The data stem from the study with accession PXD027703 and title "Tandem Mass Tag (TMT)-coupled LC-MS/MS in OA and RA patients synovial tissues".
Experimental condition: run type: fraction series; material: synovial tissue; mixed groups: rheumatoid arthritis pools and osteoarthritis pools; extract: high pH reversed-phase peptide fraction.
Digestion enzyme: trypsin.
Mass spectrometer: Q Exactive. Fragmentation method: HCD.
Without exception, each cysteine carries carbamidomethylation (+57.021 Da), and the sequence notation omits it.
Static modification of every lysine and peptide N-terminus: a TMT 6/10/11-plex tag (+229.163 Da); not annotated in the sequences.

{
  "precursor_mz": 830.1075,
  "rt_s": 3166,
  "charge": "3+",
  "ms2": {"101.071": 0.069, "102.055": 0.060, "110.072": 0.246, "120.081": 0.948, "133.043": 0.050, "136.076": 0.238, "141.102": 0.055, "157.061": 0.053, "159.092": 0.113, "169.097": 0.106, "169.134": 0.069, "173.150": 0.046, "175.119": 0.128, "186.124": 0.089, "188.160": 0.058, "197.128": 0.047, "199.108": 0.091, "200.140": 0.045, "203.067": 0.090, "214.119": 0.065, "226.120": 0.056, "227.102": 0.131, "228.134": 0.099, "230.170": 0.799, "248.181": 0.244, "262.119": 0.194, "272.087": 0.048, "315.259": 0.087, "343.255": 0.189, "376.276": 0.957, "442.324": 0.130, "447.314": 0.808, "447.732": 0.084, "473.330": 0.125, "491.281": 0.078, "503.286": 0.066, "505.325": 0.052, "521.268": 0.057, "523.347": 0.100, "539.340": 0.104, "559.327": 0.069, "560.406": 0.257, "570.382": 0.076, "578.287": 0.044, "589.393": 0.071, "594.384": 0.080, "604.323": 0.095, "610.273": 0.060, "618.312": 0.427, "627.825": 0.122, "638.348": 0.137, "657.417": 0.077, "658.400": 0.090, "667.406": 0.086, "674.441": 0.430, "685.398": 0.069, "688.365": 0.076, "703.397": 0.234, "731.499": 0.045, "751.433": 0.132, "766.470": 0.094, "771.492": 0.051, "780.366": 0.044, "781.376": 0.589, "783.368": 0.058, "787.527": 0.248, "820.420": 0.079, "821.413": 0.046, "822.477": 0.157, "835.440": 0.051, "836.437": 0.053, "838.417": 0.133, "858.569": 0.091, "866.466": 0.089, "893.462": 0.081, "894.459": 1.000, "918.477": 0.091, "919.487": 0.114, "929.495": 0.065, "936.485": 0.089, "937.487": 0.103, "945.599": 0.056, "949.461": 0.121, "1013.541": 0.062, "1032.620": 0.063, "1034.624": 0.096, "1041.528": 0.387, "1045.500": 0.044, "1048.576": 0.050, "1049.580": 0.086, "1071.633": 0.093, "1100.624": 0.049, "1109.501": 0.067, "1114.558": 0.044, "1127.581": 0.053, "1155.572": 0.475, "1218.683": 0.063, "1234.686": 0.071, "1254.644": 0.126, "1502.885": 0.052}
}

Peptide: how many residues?
Residue count: 18.

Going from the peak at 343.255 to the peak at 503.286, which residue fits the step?
Taking the difference yields 160.031, in agreement with cysteine (C) with carbamidomethylation, residue mass 160.031.

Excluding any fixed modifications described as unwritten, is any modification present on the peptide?
No, none.

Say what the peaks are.
y1 376.276
y2 447.314
y4 674.441
y5 787.527
y6 858.569
y7 945.599
y8 1032.620
y10 1234.686
b1 343.255
b2 503.286
b3 618.312
b4 781.376
b5 894.459
b6 1041.528
b7 1155.572
b8 1254.644
y4-NH3 657.417
a1 315.259
a5 866.466
a6 1013.541
a7 1127.581
internal-NV-CO 186.124
internal-LN-CO 200.140
internal-SD 203.067
internal-NV 214.119
internal-LN 228.134
internal-FN 262.119
immonium F 120.081
immonium C(cam) 133.043
immonium Y 136.076
cleaved tag 230.170

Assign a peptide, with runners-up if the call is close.
1. ICDYLFNVSDSSALNLAK (confidence 99%)